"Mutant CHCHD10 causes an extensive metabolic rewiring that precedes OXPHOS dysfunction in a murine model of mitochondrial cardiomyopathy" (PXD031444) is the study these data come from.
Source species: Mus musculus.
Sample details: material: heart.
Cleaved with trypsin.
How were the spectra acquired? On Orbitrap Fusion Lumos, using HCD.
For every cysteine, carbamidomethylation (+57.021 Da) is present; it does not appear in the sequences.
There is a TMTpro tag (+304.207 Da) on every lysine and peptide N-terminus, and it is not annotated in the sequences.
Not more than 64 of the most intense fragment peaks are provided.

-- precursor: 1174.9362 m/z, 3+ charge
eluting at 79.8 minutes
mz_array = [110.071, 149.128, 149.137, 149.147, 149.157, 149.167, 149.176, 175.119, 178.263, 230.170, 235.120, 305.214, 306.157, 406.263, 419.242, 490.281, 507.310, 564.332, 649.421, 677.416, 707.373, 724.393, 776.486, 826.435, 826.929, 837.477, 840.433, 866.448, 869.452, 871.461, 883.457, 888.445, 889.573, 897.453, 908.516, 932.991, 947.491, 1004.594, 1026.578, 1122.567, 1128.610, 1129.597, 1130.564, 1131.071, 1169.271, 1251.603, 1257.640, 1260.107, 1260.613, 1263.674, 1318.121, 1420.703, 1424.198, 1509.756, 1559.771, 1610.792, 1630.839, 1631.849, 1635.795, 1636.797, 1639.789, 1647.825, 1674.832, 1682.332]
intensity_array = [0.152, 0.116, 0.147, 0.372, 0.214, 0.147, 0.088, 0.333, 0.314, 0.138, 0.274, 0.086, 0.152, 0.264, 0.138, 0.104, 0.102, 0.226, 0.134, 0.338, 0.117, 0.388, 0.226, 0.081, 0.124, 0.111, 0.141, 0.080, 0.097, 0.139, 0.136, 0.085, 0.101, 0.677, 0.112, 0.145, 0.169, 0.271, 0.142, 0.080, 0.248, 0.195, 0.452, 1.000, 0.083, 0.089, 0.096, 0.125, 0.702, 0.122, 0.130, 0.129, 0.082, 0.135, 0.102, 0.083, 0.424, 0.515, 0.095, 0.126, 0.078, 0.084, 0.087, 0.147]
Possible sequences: no peptide assigned